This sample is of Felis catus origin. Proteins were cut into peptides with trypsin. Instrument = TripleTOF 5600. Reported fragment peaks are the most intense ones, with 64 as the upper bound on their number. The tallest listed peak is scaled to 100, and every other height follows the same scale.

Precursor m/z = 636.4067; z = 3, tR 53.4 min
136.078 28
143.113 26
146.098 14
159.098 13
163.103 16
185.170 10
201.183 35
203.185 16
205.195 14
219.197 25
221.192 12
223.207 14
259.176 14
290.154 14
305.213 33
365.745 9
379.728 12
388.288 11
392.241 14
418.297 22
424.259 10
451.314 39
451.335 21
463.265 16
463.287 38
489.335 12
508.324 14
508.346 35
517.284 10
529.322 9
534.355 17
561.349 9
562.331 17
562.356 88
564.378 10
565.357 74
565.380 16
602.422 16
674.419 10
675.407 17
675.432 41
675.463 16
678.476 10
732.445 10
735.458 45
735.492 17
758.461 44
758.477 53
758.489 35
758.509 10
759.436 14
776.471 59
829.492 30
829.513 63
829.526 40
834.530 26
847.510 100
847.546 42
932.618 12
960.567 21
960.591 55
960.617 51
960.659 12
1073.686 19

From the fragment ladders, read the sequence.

Precursor neutral mass is 1906.198 Da (m/z 636.4067, charge state 3+).

y ladder, read from the C-terminal end, beginning with water plus a proton (19.018):
y1 451.314: +432.296 = K(+304.21)
y2 508.346: +57.032 = G
y3 565.357: +57.011 = G
y5 735.458: +170.101 = a mass that would fit A + V, or G + L/I
y6 834.530: +99.072 = V
Step from the final y ion to the whole peptide (MH+): 1072.68 = an open gap

From the N-terminus, the b series, with one proton (1.007) as its origin:
b1 392.241: +391.234 = S with the terminal +304.21
b2 463.287: +71.046 = A
b3 562.356: +99.069 = V
b4 675.432: +113.076 = L/I
b5 776.471: +101.039 = T
b6 847.510: +71.039 = A
b7 960.591: +113.081 = L/I
b8 1073.686: +113.095 = L/I

The steps fix [iTRAQ8plex]-SAVLTALLV<170.101>GGK[iTRAQ8plex], where a mass stands for residues that they leave open. Read L as L or I.

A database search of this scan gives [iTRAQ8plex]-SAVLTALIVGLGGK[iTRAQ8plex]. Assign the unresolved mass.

GL weighs 170.106, for the gap of 170.101.
Peptide mass: 1906.208 Da (calculated).

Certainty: confident
Assignments:
* 305.213 = whole tag
* 392.241 = b1
* 451.314 = y1
* 463.287 = b2
* 508.346 = y2
* 534.355 = a3
* 562.356 = b3
* 565.357 = y3
* 675.432 = b4
* 735.458 = y5
* 758.477 = b5-H2O
* 758.489 = y13^2+
* 776.471 = b5
* 829.513 = b6-H2O
* 834.530 = y6
* 847.510 = b6
* 960.591 = b7
* 1073.686 = b8